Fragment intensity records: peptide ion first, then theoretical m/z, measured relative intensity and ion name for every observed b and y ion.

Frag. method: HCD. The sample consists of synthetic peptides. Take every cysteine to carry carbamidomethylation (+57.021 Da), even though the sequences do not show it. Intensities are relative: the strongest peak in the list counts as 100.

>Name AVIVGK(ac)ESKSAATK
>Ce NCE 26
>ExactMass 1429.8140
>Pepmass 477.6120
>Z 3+
m/e	INTENSITY	assignment
147.113	2	y1
171.113	18	b2
248.160	2	y2
284.197	8	b3
383.265	1	b4
477.267	4	y5
477.785	1	b9++
496.275	3	y9++
524.785	55	y10++
574.320	64	y11++
630.862	100	y12++
680.396	2	y13++
692.394	2	y7
821.436	4	y8
1048.563	6	y10
END

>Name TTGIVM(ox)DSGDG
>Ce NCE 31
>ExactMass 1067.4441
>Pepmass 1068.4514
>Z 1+
m/e	INTENSITY	assignment
191.066	6	y2
203.103	22	b2
260.124	52	b3
335.120	19	y4
373.208	94	b4
450.147	24	y5
472.277	51	b5
597.182	100	y6
619.312	19	b6
696.250	59	y7
734.339	23	b7
821.371	12	b8
866.356	10	y9
END

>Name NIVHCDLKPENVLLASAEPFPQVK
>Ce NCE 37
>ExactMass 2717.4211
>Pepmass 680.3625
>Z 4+
m/e	INTENSITY	assignment
147.113	8	y1
228.134	16	b2
246.181	11	y2
327.203	8	b3
358.211	14	y6++
374.240	3	y3
464.262	8	b4
471.293	100	y4
603.800	4	b10++
618.361	14	y5
624.292	4	b5
660.822	12	b11++
710.356	23	b12++
715.414	60	y6
739.319	10	b6
766.898	17	b13++
823.440	4	b14++
844.456	5	y7
852.403	20	b7
858.959	1	b15++
915.493	3	y8
980.498	9	b8
1002.525	5	y9
1073.563	3	y10
1206.594	4	b10
1419.705	1	b12
END

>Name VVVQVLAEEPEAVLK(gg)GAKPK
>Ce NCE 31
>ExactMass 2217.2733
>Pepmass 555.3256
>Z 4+
m/e	INTENSITY	assignment
147.113	2	y1
199.144	16	b2
244.166	23	y2
298.213	6	b3
371.732	3	y6++
372.261	4	y3
417.919	29	y11+++
426.271	30	b4
428.274	5	y7++
443.298	1	y4
477.808	2	y8++
500.319	14	y5
513.327	7	y9++
525.340	30	b5
577.848	6	y10++
626.375	100	y11++
638.424	8	b6
690.896	15	y12++
691.397	12	b19+++
709.461	5	b7
742.457	6	y6
755.417	22	y13++
790.936	41	y14++
838.503	5	b8
847.478	10	y15++
855.541	7	y7
897.012	7	y16++
954.609	3	y8
1025.647	4	y9
1251.742	4	y11
END

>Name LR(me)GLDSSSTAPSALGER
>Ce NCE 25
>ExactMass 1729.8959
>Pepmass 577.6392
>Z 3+
m/e	INTENSITY	assignment
361.183	5	y3
365.198	47	y7++
372.206	4	b7++
400.717	4	y8++
466.246	2	b9++
474.267	4	y4
501.764	3	b10++
545.304	4	y5
569.341	2	b5
632.336	9	y6
656.373	3	b6
729.389	100	y7
743.405	7	b7
800.426	8	y8
830.437	4	b8
901.474	3	y9
931.484	5	b9
1002.521	19	b10
END

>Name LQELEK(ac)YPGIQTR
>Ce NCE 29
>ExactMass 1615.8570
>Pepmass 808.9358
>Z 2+
m/e	INTENSITY	assignment
175.119	3	y1
242.150	29	b2
276.167	4	y2
371.193	29	b3
404.225	11	y3
484.277	5	b4
574.331	5	y5
613.319	4	b5
671.383	100	y6
783.425	5	b6
834.447	51	y7
946.488	4	b7
1004.552	33	y8
1133.595	36	y9
1246.679	22	y10
1375.722	34	y11
END